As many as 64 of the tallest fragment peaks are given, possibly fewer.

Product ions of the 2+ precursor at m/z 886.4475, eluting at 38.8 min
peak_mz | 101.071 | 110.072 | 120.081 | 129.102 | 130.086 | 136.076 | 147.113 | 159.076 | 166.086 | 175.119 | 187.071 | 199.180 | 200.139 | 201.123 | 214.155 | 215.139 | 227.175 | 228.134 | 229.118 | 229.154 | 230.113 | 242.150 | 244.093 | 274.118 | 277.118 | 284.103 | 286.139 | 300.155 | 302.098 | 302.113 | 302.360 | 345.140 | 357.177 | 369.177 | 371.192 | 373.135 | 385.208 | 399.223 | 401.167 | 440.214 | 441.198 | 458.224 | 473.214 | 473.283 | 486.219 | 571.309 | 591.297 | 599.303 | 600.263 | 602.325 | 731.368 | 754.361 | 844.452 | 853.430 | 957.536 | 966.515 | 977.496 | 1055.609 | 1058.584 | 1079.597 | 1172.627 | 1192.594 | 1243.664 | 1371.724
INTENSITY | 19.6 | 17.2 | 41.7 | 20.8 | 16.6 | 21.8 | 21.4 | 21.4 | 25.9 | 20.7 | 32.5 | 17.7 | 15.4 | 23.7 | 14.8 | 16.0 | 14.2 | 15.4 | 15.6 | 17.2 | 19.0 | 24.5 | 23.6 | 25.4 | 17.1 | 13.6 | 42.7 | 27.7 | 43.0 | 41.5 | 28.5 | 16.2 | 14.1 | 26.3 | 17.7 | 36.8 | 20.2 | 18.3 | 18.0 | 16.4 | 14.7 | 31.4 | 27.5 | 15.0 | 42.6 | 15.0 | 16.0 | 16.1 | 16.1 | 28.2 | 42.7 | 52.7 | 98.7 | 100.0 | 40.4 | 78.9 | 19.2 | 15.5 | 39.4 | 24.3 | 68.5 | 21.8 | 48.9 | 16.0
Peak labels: 175.119 is y1+, 473.283 is y4+, 602.325 is y5+, 731.368 is y6+, 844.452 is y7+, 957.536 is y8+, 1058.584 is y9+, 1172.627 is y10+, 1243.664 is y11+, 1371.724 is y12+, 286.139 is b3+, 401.167 is b4+, 600.263 is b6+, 357.177 is internal IDQ, 373.135 is internal EEN, 486.219 is internal LEEN, 101.071 is Q immonium
Best match: N[Deamidated]GIDQANTILEENIAR - fairly confident
Chemical formula: C73H122N22O29
Precursor mass error: +3.2 ppm
Share of listed intensity explained: 34%
Cleavages seen: 11 of 15
Organism: Legionella pneumophila

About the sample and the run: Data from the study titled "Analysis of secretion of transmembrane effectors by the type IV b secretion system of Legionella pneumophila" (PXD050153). Taxon: Legionella pneumophila. Protein cleavage by trypsin. How were the spectra acquired? On Q Exactive, using HCD.